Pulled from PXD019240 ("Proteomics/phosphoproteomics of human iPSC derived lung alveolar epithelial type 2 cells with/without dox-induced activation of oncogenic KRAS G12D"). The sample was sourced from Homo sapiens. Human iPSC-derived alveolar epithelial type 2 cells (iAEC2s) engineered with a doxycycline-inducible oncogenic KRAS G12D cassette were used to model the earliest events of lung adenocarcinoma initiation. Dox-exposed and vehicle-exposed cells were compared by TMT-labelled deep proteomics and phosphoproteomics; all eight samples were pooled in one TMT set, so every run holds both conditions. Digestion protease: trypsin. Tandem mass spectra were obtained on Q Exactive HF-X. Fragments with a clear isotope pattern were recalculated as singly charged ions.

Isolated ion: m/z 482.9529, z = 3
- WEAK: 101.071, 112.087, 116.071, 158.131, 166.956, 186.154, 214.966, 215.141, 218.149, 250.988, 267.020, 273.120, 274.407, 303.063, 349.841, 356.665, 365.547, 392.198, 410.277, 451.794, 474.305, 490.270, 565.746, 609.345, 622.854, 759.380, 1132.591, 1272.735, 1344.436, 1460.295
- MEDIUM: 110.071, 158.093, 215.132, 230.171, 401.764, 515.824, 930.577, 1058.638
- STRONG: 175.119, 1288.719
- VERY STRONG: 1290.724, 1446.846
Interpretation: (tmt)-TK(tmt)GGQQVDR
P(correct): 0.98
Modifications: a TMT 6/10/11-plex tag on the N-terminus and a TMT 6/10/11-plex tag on K2
Chemical formula: C55[13C]8H109N17[15N]2O19
Calculated mass: 1445.8356 Da
Precursor mass error: +0.9 ppm
Explained intensity: 50%
Backbone bonds with an ion: 5 of 8
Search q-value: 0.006
From protein: Protein phosphatase Slingshot homolog 3 (SSH3, Q8TE77)
Protein's organism: Homo sapiens
Neutral mass: 1445.837 Da
Order not shown by the fragments: T1-K2, V7-D8
Assigned peaks:
175.119  y1
759.380  y7
401.764  b4 2+
930.577  b5
1058.638  b6
1272.735  b8
158.093  y1-NH3
273.120  y2-NH3
1446.846  prec
101.071  Imm-Q
112.087  Imm-R-NH3
230.171  whole tag